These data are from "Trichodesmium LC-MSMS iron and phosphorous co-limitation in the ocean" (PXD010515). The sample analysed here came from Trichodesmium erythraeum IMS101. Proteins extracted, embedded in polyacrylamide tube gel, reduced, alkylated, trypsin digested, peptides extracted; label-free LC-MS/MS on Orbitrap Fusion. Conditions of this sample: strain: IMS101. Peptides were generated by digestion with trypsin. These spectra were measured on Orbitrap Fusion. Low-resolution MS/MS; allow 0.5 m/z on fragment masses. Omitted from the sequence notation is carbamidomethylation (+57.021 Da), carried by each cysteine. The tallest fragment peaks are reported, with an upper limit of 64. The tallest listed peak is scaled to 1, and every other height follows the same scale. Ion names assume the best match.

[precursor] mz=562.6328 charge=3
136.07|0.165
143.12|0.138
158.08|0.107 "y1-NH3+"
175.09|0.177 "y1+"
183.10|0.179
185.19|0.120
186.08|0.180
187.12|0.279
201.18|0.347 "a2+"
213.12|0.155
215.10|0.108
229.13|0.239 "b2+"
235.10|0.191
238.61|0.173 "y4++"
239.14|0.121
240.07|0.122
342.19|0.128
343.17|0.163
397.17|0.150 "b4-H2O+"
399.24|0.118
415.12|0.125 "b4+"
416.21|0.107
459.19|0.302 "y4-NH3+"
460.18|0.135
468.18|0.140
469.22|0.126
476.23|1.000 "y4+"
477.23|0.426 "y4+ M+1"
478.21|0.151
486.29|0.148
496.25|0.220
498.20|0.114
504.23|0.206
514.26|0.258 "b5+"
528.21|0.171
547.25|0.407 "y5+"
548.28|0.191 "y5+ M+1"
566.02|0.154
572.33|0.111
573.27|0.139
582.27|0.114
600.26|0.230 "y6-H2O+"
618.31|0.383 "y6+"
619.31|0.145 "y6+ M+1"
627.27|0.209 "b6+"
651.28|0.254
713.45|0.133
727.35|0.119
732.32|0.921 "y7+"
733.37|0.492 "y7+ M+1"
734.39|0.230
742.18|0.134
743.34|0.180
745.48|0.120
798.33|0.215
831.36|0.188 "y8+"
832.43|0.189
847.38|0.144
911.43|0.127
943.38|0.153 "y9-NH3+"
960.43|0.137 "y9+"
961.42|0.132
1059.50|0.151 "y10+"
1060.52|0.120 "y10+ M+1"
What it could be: {"EVEGVIVEVNAAPGFR": "99%"}
Modifications: none
Calculated mass: 1684.8784 Da
Mass error: -1.1 ppm
Backbone bonds with an ion: 11 of 15
From protein: Cyanophycin synthetase (Tery_1965, Q113V7)
Location: 443-458
Organism: Trichodesmium erythraeum
Order not shown by the fragments: E1-V2, E3-G4, P13-F15